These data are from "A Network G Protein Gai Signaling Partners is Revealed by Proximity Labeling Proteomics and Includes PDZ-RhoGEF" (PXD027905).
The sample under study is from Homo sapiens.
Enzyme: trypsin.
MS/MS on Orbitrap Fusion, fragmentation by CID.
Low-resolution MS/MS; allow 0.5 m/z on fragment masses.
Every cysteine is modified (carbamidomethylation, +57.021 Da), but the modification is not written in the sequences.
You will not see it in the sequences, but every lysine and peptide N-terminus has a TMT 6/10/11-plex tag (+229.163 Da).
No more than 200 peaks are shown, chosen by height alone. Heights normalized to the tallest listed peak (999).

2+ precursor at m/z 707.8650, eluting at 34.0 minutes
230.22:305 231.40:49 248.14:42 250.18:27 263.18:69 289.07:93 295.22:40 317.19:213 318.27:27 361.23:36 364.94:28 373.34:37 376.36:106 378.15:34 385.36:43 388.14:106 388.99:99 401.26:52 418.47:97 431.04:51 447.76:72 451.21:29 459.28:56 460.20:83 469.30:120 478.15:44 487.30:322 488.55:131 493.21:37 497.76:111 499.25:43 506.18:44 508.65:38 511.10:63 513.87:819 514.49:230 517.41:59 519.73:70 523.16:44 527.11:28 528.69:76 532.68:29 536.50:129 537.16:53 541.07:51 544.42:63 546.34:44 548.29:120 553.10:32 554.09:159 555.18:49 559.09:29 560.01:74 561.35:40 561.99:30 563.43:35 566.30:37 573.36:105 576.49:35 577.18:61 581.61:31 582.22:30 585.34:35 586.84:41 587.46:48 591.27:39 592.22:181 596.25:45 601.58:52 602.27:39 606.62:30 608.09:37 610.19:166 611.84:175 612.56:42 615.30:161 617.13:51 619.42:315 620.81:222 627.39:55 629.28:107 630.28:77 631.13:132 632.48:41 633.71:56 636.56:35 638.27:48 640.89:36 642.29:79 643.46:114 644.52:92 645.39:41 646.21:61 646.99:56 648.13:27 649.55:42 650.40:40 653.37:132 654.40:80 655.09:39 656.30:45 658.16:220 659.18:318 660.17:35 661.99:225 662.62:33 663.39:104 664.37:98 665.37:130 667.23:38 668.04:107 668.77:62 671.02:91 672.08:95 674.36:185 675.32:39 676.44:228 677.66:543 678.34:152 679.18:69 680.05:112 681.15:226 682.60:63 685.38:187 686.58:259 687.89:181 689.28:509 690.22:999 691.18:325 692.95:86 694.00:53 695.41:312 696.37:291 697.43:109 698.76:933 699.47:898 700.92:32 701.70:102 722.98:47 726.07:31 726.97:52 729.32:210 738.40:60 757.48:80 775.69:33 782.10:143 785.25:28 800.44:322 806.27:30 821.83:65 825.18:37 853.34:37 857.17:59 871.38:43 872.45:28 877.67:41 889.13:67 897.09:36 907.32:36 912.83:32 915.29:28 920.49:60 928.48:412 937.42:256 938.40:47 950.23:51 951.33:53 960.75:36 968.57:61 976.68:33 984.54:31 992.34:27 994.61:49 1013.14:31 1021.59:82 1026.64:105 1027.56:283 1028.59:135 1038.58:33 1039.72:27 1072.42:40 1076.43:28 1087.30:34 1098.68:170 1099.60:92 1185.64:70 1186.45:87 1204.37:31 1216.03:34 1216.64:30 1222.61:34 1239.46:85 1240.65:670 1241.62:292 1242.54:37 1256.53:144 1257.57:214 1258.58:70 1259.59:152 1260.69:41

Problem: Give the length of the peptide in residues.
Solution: A total of 12 residues.

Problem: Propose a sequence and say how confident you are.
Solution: SAVGNAAHTSDR
Estimated confidence: 0.99
Runners-up: -

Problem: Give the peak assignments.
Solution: 317.19 (b1+), 388.14 (b2+), 469.30 (b3-H2O+), 487.30 (b3+), 514.49 (y10++), 544.42 (b4+), 615.30 (y5+), 698.76 (parent-H2O++), 757.48 (y7+), 800.44 (b7+), 920.49 (b8-NH3+), 928.48 (y9+), 1021.59 (b9-NH3+), 1027.56 (y10+), 1028.59 (y10+ M+1), 1038.58 (b9+), 1039.72 (b9+ M+1), 1098.68 (y11+), 1099.60 (y11+ M+1), 1222.61 (b11-H2O+), 1240.65 (b11+), 1241.62 (b11+ M+1)

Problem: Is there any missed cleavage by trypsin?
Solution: The peptide contains none.

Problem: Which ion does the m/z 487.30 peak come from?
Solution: The signal at m/z 487.30 corresponds to b3+, namely the first 3 residues (SAV), charge 1+.

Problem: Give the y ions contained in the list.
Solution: y5, y7, y9, y10 and y11.

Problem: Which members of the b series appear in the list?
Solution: b1, b2, b3, b4, b7, b9 and b11.